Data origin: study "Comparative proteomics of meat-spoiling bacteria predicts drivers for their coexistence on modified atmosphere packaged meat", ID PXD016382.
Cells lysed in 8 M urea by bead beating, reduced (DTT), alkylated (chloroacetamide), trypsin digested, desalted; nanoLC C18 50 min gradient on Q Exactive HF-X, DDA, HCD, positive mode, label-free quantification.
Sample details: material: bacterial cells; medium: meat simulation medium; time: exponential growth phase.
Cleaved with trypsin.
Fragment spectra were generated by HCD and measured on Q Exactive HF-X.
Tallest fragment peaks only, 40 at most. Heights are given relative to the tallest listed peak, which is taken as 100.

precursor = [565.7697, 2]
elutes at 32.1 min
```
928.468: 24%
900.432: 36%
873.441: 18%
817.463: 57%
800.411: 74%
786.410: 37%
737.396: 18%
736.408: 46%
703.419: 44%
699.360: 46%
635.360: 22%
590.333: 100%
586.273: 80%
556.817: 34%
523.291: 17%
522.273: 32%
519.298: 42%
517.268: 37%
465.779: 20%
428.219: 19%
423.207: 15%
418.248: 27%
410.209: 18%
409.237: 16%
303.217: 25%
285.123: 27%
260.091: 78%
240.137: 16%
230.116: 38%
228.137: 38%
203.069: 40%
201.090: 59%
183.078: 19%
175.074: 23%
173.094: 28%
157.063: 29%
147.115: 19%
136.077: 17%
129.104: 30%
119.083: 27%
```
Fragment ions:
m/z 586.273: y4+
m/z 260.091: b3+
m/z 800.411: y6+
m/z 699.360: y5+
m/z 736.408: y6-CH4SO+
m/z 203.069: b2+
m/z 230.116: internal GAT
m/z 522.273: y4-CH4SO+
m/z 928.468: y8+
m/z 175.074: a2+
m/z 635.360: y5-CH4SO+
m/z 136.077: imm. Y
m/z 423.207: y3+
What it could be:
1. SDGATLYM(ox)TR (firm)
Modifications: oxidation on M8 | Chemical formula: C46H75N13O18S | Calculated monoisotopic mass: 1129.5074 Da | Intensity explained: 38% | Neutral mass: 1129.525 Da